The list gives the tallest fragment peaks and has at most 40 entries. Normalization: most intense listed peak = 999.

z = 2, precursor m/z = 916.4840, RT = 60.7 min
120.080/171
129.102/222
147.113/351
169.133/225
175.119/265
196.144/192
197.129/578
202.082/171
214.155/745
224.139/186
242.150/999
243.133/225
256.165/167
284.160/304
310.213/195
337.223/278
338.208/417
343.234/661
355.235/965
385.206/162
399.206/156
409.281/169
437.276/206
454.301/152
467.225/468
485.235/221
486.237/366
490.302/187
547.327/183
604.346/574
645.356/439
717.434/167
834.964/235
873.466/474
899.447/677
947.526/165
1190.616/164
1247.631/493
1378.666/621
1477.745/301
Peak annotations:
mz,ion
120.080,F immonium
129.102,y1-H2O
147.113,y1
169.133,int(PV-CO)
197.129,int(PV)
214.155,a2
224.139,b2-H2O
242.150,b2
337.223,b3-H2O
338.208,b3-NH3
343.234,y3
355.235,b3
437.276,b4-NH3
454.301,b4
490.302,y4
547.327,y5
604.346,y6
717.434,y7
947.526,y9
1190.616,y11
1247.631,y12
1378.666,y13
1477.745,y14
Top candidate: QLLVMGNEETLGGFPVK [very strong, 99%]
Precursor error: -0.8 ppm; Intensity explained: 65%; Source protein: E3 ubiquitin-protein ligase TRIP12 (TRIP12, Q14669); Position in protein: 463-479; Taxon: Homo sapiens; Residues the ladder does not order: Q1-L2, N7-E8, E9-T10, P15-V16

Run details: The specimen is from Homo sapiens. Fragmentation method: HCD.